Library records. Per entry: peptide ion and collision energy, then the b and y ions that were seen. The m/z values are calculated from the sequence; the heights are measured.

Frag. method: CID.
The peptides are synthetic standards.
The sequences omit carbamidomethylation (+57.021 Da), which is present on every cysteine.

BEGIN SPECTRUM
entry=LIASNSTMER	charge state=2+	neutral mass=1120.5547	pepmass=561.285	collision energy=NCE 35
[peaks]
175.119; 0.04 <y1> | 227.175; 0.24 <b2> | 298.213; 0.05 <b3> | 304.162; 0.04 <y2>
312.145; 0.04 <y5++> | 369.166; 0.01 <y6++> | 385.245; 0.03 <b4> | 435.202; 0.16 <y3>
448.201; 0.10 <y8++> | 499.287; 0.04 <b5> | 504.743; 0.07 <y9++> | 536.250; 0.07 <y4>
586.320; 0.02 <b6> | 623.282; 0.12 <y5> | 687.367; 0.04 <b7> | 737.325; 0.10 <y6>
818.408; 0.01 <b8> | 824.357; 0.22 <y7> | 895.394; 1.00 <y8> | 947.450; 0.04 <b9>
1008.478; 0.03 <y9>
END SPECTRUM

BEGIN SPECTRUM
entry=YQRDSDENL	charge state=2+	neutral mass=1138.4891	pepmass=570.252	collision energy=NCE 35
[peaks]
246.145; 0.17 <y2> | 292.129; 0.14 <b2> | 325.648; 0.01 <b5++> | 375.187; 0.05 <y3>
383.162; 0.05 <b6++> | 424.691; 0.01 <y7++> | 447.683; 0.07 <b7++> | 448.230; 0.17 <b3>
488.720; 0.03 <y8++> | 504.704; 1.00 <b8++> | 563.257; 0.10 <b4> | 577.246; 0.01 <y5>
650.289; 0.07 <b5> | 692.273; 0.07 <y6> | 765.316; 0.20 <b6> | 848.374; 0.26 <y7>
894.359; 0.47 <b7> | 976.433; 0.02 <y8> | 1008.402; 0.09 <b8>
END SPECTRUM

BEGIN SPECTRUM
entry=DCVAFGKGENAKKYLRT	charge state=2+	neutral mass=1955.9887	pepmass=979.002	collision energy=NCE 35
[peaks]
276.065; 0.02 <b2> | 276.167; 0.02 <y2> | 375.133; 0.07 <b3> | 389.251; 0.04 <y3>
418.192; 0.01 <b8++> | 446.170; 0.08 <b4> | 552.314; 0.25 <y4> | 575.253; 0.01 <b11++>
590.328; 0.03 <y10++> | 593.239; 0.07 <b5> | 639.301; 0.01 <b12++> | 650.260; 0.03 <b6>
654.375; 0.03 <y11++> | 680.409; 0.23 <y5> | 682.886; 0.11 <y12++> | 703.348; 0.01 <b13++>
756.420; 0.27 <y13++> | 778.355; 0.02 <b7> | 784.880; 0.03 <b14++> | 791.939; 0.31 <y14++>
808.504; 0.11 <y6> | 835.377; 0.05 <b8> | 841.422; 0.19 <b15++> | 841.473; 0.19 <y15++>
879.541; 0.09 <y7> | 919.473; 0.49 <b16++> | 921.488; 1.00 <y16++> | 964.419; 0.09 <b9>
993.584; 0.22 <y8> | 1078.462; 0.06 <b10> | 1122.627; 0.10 <y9> | 1149.499; 0.04 <b11>
1179.648; 0.80 <y10> | 1277.594; 0.17 <b12> | 1307.743; 0.13 <y11> | 1364.765; 0.51 <y12>
1405.689; 0.14 <b13> | 1511.833; 0.18 <y13> | 1568.753; 0.03 <b14> | 1582.870; 0.13 <y14>
1681.837; 0.05 <b15> | 1681.938; 0.05 <y15>
END SPECTRUM

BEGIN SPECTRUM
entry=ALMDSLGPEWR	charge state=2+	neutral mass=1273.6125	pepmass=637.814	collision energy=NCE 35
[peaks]
185.128; 0.03 <b2> | 316.169; 0.05 <b3> | 361.198; 0.32 <y2> | 379.203; 0.01 <y6++>
422.719; 0.01 <y7++> | 431.196; 0.14 <b4> | 480.233; 0.01 <y8++> | 490.241; 0.04 <y3>
518.228; 0.16 <b5> | 545.753; 0.53 <y9++> | 587.294; 0.77 <y4> | 602.295; 0.06 <y10++>
631.312; 0.10 <b6> | 644.315; 1.00 <y5> | 688.333; 0.44 <b7> | 757.399; 0.29 <y6>
785.386; 0.01 <b8> | 844.431; 0.24 <y7> | 914.429; 0.10 <b9> | 959.458; 0.32 <y8>
1090.499; 0.22 <y9> | 1100.508; 0.08 <b10>
END SPECTRUM

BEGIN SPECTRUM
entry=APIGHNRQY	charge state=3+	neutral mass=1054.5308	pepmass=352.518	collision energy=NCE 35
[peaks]
169.097; 0.08 <b2> | 182.081; 0.01 <y1> | 233.624; 0.01 <y3++> | 238.634; 0.02 <b5++>
282.181; 0.01 <b3> | 290.646; 0.01 <y4++> | 295.656; 0.01 <b6++> | 310.140; 0.01 <y2>
359.175; 0.04 <y5++> | 373.706; 0.01 <b7++> | 387.686; 0.13 <y6++> | 437.736; 0.02 <b8++>
444.228; 1.00 <y7++> | 466.241; 0.01 <y3> | 476.262; 0.01 <b5> | 492.754; 0.92 <y8++>
580.284; 0.02 <y4> | 717.343; 0.01 <y5> | 746.406; 0.01 <b7> | 774.364; 0.01 <y6>
887.448; 0.01 <y7>
END SPECTRUM

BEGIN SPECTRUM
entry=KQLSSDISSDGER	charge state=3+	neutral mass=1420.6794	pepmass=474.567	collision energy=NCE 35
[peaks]
175.119; 0.12 <y1> | 181.095; 0.01 <y3++> | 229.142; 0.01 <b4++> | 238.609; 0.02 <y4++>
257.161; 0.01 <b2> | 272.658; 0.02 <b5++> | 282.125; 0.18 <y5++> | 304.162; 0.04 <y2>
325.641; 0.77 <y6++> | 330.172; 0.08 <b6++> | 361.183; 0.55 <y3> | 370.245; 0.07 <b3>
382.183; 0.25 <y7++> | 386.714; 0.83 <b7++> | 430.230; 0.83 <b8++> | 439.696; 0.10 <y8++>
457.277; 0.34 <b4> | 476.210; 0.01 <y4> | 483.212; 0.01 <y9++> | 526.728; 0.03 <y10++>
531.259; 0.43 <b10++> | 544.309; 0.04 <b5> | 563.242; 0.74 <y5> | 583.270; 0.04 <y11++>
624.291; 0.07 <b12++> | 647.299; 0.02 <y12++> | 650.274; 1.00 <y6> | 659.336; 0.58 <b6>
763.358; 0.03 <y7> | 772.420; 0.50 <b7> | 859.452; 0.12 <b8> | 946.484; 0.01 <b9>
END SPECTRUM

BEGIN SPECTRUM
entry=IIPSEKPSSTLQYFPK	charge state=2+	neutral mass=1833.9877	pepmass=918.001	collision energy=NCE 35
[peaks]
324.228; 0.01 <b3> | 391.234; 0.01 <y3> | 411.260; 0.01 <b4> | 470.261; 0.01 <b9++>
492.263; 0.01 <y8++> | 540.303; 0.01 <b5> | 554.297; 0.01 <y4> | 577.327; 0.01 <b11++>
641.356; 0.01 <b12++> | 648.353; 0.02 <y11++> | 668.398; 0.01 <b6> | 682.356; 0.01 <y5>
712.875; 0.01 <y12++> | 722.888; 0.01 <b13++> | 756.391; 0.01 <y13++> | 765.451; 0.01 <b7>
796.422; 0.07 <b14++> | 804.917; 1.00 <y14++> | 844.948; 0.01 <b15++> | 852.483; 0.01 <b8>
861.459; 0.02 <y15++> | 896.488; 0.01 <y7> | 939.515; 0.01 <b9> | 983.520; 0.01 <y8>
1040.562; 0.01 <b10> | 1070.552; 0.01 <y9> | 1153.646; 0.01 <b11> | 1167.604; 0.30 <y10>
1281.705; 0.01 <b12> | 1295.699; 0.04 <y11> | 1424.742; 0.01 <y12> | 1444.768; 0.01 <b13>
1511.774; 0.01 <y13> | 1591.837; 0.04 <b14> | 1608.827; 0.05 <y14> | 1688.889; 0.01 <b15>
END SPECTRUM

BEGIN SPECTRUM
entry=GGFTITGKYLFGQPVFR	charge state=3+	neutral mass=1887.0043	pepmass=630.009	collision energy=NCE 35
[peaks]
259.658; 0.10 <y4++> | 262.119; 0.02 <b3> | 322.187; 0.04 <y2> | 323.687; 0.02 <y5++>
352.198; 0.03 <y6++> | 363.166; 0.06 <b4> | 381.711; 0.01 <b8++> | 421.256; 0.03 <y3>
425.732; 0.16 <y7++> | 463.243; 0.02 <b9++> | 476.250; 0.16 <b5> | 482.274; 0.03 <y8++>
518.309; 0.96 <y4> | 519.785; 0.41 <b10++> | 563.806; 0.04 <y9++> | 577.298; 0.12 <b6>
593.319; 0.40 <b11++> | 621.830; 0.06 <b12++> | 634.320; 0.01 <b7> | 646.367; 0.15 <y5>
656.364; 0.51 <y11++> | 685.859; 0.34 <b13++> | 703.389; 0.41 <y6> | 706.888; 1.00 <y12++>
734.385; 0.02 <b14++> | 762.414; 0.04 <b8> | 763.430; 0.27 <y13++> | 813.954; 0.17 <y14++>
850.457; 0.28 <y7> | 857.454; 0.05 <b16++> | 887.488; 0.01 <y15++> | 925.478; 0.06 <b9>
963.541; 0.01 <y8> | 1038.562; 0.17 <b10> | 1126.604; 0.01 <y9> | 1185.630; 0.07 <b11>
1242.652; 0.03 <b12> | 1370.710; 0.03 <b13>
END SPECTRUM

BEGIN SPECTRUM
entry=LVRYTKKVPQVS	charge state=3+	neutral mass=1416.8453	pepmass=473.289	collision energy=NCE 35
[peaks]
185.134; 0.07 <b3++> | 205.118; 0.11 <y2> | 213.160; 0.04 <b2> | 266.666; 0.01 <b4++>
317.190; 0.02 <b5++> | 329.200; 0.01 <y6++> | 333.177; 0.02 <y3> | 369.261; 0.02 <b3>
381.237; 0.19 <b6++> | 430.230; 0.18 <y4> | 445.285; 0.18 <b7++> | 494.819; 0.29 <b8++>
525.303; 0.01 <y9++> | 529.298; 0.03 <y5> | 532.324; 0.01 <b4> | 543.345; 0.05 <b9++>
603.354; 0.06 <y10++> | 607.374; 1.00 <b10++> | 633.372; 0.07 <b5> | 652.888; 0.04 <y11++>
656.909; 0.85 <b11++> | 657.393; 0.76 <y6> | 761.467; 0.08 <b6> | 785.488; 0.01 <y7>
886.536; 0.01 <y8> | 889.562; 0.01 <b7> | 988.630; 0.02 <b8> | 1085.683; 0.01 <b9>
1213.742; 0.01 <b10>
END SPECTRUM

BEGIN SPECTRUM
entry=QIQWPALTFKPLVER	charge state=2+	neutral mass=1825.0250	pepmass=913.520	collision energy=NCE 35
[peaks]
304.162; 0.01 <y2> | 370.208; 0.09 <b3> | 403.230; 0.01 <y3> | 495.293; 0.01 <y8++>
516.314; 0.01 <y4> | 551.835; 0.01 <y9++> | 556.288; 0.06 <b4> | 587.353; 0.01 <y10++>
607.340; 0.01 <b10++> | 613.367; 0.28 <y5> | 635.880; 0.26 <y11++> | 653.341; 0.02 <b5>
712.408; 0.01 <b12++> | 724.378; 0.03 <b6> | 728.919; 0.20 <y12++> | 741.462; 0.10 <y6>
792.948; 0.12 <y13++> | 826.464; 0.01 <b14++> | 837.462; 0.04 <b7> | 849.490; 0.05 <y14++>
888.530; 0.12 <y7> | 938.509; 0.02 <b8> | 989.578; 0.22 <y8> | 1085.578; 0.02 <b9>
1102.662; 0.08 <y9> | 1173.699; 0.06 <y10> | 1213.673; 0.02 <b10> | 1270.752; 1.00 <y11>
1310.726; 0.01 <b11> | 1423.810; 0.01 <b12> | 1456.831; 0.12 <y12> | 1522.878; 0.01 <b13>
1584.890; 0.04 <y13> | 1651.921; 0.02 <b14> | 1697.974; 0.01 <y14>
END SPECTRUM

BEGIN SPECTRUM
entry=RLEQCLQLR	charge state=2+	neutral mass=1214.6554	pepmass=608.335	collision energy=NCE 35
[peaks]
175.119; 0.11 <y1> | 264.150; 0.04 <b4++> | 265.176; 0.01 <y4++> | 270.192; 0.14 <b2>
288.203; 0.08 <y2> | 344.166; 0.09 <b5++> | 345.192; 0.01 <y5++> | 399.235; 0.60 <b3>
409.221; 0.01 <y6++> | 416.262; 0.10 <y3> | 464.737; 0.05 <b7++> | 473.742; 0.01 <y7++>
521.279; 0.05 <b8++> | 527.294; 0.22 <b4> | 529.346; 0.13 <y4> | 530.284; 0.05 <y8++>
687.324; 0.41 <b5> | 689.376; 0.16 <y5> | 800.408; 0.63 <b6> | 817.435; 1.00 <y6>
928.467; 0.98 <b7> | 946.477; 0.45 <y7> | 1041.551; 0.72 <b8> | 1059.562; 0.65 <y8>
END SPECTRUM